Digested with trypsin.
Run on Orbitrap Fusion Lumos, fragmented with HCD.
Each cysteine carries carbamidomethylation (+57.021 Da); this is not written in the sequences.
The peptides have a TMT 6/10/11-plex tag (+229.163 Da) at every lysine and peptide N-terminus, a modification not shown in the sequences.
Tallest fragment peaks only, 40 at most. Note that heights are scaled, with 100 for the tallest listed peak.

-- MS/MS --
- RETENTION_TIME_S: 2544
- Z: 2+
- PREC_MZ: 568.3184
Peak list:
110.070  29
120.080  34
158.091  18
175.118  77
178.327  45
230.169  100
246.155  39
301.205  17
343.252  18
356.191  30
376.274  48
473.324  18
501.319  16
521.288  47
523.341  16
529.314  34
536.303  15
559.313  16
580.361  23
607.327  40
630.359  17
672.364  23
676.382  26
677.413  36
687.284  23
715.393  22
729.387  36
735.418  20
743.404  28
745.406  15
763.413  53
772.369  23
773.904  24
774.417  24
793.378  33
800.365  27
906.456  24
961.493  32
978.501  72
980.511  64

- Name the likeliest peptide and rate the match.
    AIEEAFAR, 0.99

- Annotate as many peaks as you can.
  120.080 imm. F | 158.091 y1-17 | 175.118 y1 | 230.169 intact tag | 246.155 y2 | 301.205 b1 | 559.313 precursor-18^2 | 743.404 b5

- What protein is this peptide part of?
  Kinesin-like protein KIFC3 (KIFC3, Q9BVG8), residues 342 to 349.

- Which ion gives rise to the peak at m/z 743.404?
  That's b5 at m/z 743.404, in other words the first 5 residues (AIEEA), charge 1+.